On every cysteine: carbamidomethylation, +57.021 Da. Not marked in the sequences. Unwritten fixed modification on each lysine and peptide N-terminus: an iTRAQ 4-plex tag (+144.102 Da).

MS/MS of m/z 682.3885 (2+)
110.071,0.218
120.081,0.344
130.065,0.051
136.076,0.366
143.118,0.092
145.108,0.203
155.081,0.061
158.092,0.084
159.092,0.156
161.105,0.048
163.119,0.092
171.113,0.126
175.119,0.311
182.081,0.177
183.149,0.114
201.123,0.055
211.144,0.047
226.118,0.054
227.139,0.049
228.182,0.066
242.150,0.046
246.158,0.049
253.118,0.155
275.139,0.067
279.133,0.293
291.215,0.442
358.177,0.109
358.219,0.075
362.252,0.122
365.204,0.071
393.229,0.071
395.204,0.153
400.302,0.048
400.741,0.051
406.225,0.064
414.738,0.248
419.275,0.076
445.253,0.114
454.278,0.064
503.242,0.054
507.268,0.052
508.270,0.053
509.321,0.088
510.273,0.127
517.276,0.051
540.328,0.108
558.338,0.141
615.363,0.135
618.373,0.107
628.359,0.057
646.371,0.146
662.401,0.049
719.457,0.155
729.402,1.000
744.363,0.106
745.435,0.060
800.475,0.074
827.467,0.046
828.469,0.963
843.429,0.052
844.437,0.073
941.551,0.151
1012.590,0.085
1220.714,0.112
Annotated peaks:
- 182.08: y1
- 253.12: y2
- 358.22: b2
- 445.25: b3
- 558.34: b4
- 615.36: b5
- 729.40: b6
- 828.47: b7
- 941.55: b8
- 1012.59: b9
- 540.33: b4-H2O
- 800.48: a7
- 242.15: AVA internal
- 136.08: imm. Y
- 145.11: whole tag
Possible identities:
  NVSLGNVLAVAY: 99%
Formula: C59[13C]3H102N15[15N]O18
Mass error: -0.3 ppm
Backbone bonds with an ion: 10 of 11
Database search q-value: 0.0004
Neutral mass: 1362.762 Da
Termini: one end was not made by the enzyme

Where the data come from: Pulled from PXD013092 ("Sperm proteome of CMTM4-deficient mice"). The sample was obtained from Mus musculus. Sample details: material: sperm; itraq mix: Cmtm4 knockout and wild type. The proteins were cleaved with trypsin. The measurements were made on Q Exactive.